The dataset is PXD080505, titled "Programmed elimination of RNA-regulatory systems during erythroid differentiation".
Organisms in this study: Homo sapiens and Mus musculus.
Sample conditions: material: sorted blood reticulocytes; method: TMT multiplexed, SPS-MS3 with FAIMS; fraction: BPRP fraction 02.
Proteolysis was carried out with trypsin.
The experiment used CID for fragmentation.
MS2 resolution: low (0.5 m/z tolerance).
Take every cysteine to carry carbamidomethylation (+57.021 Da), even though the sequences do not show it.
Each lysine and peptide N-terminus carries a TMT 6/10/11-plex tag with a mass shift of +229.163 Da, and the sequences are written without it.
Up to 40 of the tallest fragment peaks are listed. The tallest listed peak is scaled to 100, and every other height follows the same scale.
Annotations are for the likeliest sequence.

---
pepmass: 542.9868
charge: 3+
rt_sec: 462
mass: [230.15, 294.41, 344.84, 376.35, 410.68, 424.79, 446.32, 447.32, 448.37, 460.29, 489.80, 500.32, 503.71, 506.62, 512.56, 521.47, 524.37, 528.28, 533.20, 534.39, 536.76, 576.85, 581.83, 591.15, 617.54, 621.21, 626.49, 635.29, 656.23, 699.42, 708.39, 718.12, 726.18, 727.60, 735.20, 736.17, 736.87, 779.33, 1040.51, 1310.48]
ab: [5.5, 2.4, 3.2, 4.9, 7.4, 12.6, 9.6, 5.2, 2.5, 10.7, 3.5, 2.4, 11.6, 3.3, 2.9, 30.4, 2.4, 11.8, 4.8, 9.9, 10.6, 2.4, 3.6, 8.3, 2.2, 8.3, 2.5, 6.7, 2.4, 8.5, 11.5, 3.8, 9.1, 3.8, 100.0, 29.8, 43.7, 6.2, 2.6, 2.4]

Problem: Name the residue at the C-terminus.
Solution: That is lysine (K).

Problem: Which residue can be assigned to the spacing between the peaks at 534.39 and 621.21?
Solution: A difference of 86.82 is observed; it matches serine (S), residue mass 87.03.

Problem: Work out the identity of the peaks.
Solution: 376.35 -> y1 +K, 534.39 -> y3 +SA, 621.21 -> y4 +S, 708.39 -> y5 +S, 779.33 -> y6 +A, 1040.51 -> y8 +TC, 294.41 -> b1²⁺ +K, 344.84 -> b2²⁺ +T, 424.79 -> b3²⁺ +C, 460.29 -> b4²⁺ +A, 503.71 -> b5²⁺ +S, 591.15 -> b7²⁺ +SS, 626.49 -> b8²⁺ +A, 581.83 -> b7-H2O²⁺, 617.54 -> b8-H2O²⁺

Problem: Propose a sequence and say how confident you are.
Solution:
1. KTCASSSAK (secure, 99%)